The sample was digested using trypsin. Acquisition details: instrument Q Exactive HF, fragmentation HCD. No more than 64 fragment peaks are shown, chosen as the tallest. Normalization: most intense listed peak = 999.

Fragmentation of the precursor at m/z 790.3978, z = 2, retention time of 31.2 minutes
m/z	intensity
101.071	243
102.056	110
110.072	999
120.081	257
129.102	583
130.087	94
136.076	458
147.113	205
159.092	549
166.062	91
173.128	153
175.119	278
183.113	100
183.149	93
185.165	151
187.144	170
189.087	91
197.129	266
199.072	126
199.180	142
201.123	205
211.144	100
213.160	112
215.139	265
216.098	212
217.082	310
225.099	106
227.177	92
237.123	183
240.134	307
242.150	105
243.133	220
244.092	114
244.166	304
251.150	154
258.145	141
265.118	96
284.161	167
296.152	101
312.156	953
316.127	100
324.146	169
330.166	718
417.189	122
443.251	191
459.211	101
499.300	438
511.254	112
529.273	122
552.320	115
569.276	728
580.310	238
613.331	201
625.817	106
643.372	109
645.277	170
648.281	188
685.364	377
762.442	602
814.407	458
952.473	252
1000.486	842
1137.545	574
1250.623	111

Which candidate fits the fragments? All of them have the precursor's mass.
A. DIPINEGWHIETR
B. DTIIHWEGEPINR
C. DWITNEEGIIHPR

DTIIHWEGEPINR, choice B. A count of matched b and y ions gives 1 for A, 13 for B and 1 for C.

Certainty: high
Fragment ions:
102.056,imm. E
110.072,imm. H
159.092,imm. W
175.119,y1
183.149,internal-PI-CO
187.144,internal-TI-CO
189.087,a2
197.129,internal-TI-H2O
199.072,b2-H2O
199.180,internal-II-CO
211.144,internal-PI
215.139,internal-TI
217.082,b2
227.177,internal-II
251.150,internal-IH
296.152,internal-HW-CO
312.156,b3-H2O
316.127,internal-WE
324.146,internal-HW
330.166,b3
443.251,b4
499.300,y4
569.276,y9^2
580.310,b5
625.817,y10^2
685.364,y6
814.407,y7
1000.486,y8
1137.545,y9
1250.623,y10